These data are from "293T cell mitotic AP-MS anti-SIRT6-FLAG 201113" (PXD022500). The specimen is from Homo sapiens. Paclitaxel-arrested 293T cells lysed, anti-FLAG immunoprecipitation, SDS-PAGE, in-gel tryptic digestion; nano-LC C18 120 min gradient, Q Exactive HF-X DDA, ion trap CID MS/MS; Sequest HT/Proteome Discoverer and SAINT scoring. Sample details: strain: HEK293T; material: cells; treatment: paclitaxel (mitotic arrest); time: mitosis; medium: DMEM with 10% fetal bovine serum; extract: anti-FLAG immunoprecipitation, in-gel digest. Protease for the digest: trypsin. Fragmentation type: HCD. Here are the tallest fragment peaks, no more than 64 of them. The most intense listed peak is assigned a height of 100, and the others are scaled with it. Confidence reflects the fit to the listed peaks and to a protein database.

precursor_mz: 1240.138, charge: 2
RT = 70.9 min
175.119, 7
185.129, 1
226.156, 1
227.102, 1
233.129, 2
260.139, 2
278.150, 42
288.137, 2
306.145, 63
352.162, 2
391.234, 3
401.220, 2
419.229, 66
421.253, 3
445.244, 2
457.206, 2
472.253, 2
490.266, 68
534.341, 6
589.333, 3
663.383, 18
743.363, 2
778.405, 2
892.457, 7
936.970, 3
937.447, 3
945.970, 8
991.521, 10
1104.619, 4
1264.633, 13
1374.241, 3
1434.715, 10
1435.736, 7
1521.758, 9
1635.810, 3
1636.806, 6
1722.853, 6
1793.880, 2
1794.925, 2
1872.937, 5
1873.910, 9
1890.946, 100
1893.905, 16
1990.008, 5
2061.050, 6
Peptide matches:
- [Carbamidomethyl]-TFIAVPASNSGLC[Carbamidomethyl]IVNDELFVR: more likely than not
Measured neutral mass: 2478.261 Da
Fragment matches:
y1+: 175.12
int(IA): 185.13
a2+: 278.15
b2-H2O+: 288.14
b2+: 306.15
a3+: 391.23
b3-H2O+: 401.22
b3+: 419.23
y3+: 421.25
int(PASNS): 457.21
b4-H2O+: 472.25
b4+: 490.27
y4+: 534.34
b5+: 589.33
y5+: 663.38
y6+: 778.41
y7+: 892.46
y17-H2O++: 936.97
y17-NH3++: 937.45
y17++: 945.97
y8+: 991.52
y9+: 1104.62
y10+: 1264.63
y13+: 1521.76
y14+: 1635.81
y14+ 13C: 1636.81
y15+: 1722.85
y16+: 1793.88
y17-H2O+: 1872.94
y17-NH3+: 1873.91
y17+: 1890.95
y18+: 1990.01
y19+: 2061.05